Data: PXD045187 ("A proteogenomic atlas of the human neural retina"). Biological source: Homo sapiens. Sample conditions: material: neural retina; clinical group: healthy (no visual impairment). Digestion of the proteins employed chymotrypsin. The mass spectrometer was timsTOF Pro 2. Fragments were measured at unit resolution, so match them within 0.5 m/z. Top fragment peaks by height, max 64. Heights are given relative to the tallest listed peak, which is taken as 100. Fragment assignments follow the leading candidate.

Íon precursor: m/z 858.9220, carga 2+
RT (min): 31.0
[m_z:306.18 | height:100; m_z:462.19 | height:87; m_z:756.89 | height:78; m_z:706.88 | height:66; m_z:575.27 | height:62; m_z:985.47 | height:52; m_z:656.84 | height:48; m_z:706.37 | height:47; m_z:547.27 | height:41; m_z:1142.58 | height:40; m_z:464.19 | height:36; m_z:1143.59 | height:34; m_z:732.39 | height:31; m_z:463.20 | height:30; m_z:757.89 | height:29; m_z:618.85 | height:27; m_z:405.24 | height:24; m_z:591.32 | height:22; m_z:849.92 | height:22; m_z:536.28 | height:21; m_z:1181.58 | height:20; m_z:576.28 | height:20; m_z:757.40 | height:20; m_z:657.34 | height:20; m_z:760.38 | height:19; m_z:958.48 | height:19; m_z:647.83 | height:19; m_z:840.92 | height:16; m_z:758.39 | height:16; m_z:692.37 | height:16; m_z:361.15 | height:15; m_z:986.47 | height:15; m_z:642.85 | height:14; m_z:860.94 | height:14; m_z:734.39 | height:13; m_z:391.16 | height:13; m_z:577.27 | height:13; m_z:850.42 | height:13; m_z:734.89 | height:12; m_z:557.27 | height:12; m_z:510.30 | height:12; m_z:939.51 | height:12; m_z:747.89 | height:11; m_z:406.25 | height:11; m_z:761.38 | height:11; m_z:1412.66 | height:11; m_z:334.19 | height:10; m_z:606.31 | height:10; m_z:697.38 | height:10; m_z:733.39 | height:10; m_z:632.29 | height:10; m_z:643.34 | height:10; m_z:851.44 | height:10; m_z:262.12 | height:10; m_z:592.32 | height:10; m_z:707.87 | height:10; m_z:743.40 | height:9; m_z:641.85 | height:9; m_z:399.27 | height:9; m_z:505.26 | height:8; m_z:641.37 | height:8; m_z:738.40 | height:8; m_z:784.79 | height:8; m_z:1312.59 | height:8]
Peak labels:
- 306.18: y2
- 405.24: y3
- 536.28: y4
- 732.39: y6
- 1142.58: y10
- 262.12: b2
- 391.16: b3
- 462.19: b4
- 575.27: b5
- 632.29: b6
- 760.38: b7
- 985.47: b9
- 1181.58: b11
- 591.32: b11²⁺
- 1312.59: b12
- 656.84: b12²⁺
- 706.37: b13²⁺
- 756.89: b14²⁺
- 939.51: y8-H2O
- 557.27: b5-H2O
- 743.40: b7-NH3
- 547.27: a5
- 849.92: parent-H2O²⁺
- 463.20: b4 13C
- 576.28: b5 13C
- 733.39: y6 13C
- 761.38: b7 13C
- 986.47: b9 13C
- 1143.59: y10 13C
Proposed sequence: TC(cam)EAIGKPQPVMVTW (prob. 0.99)
Molecular formula: C76H121N19O22S2
Matched intensity: 63%
Backbone bonds with an ion: 11 of 14
Protein match: Cell adhesion molecule 1 (CADM1, Q9BY67)
Protein positions: 266-280
Protein's organism: Homo sapiens
Observed mass: 1715.829 Da
Order not shown by the fragments: T1-C2, P8-Q9, P10-V11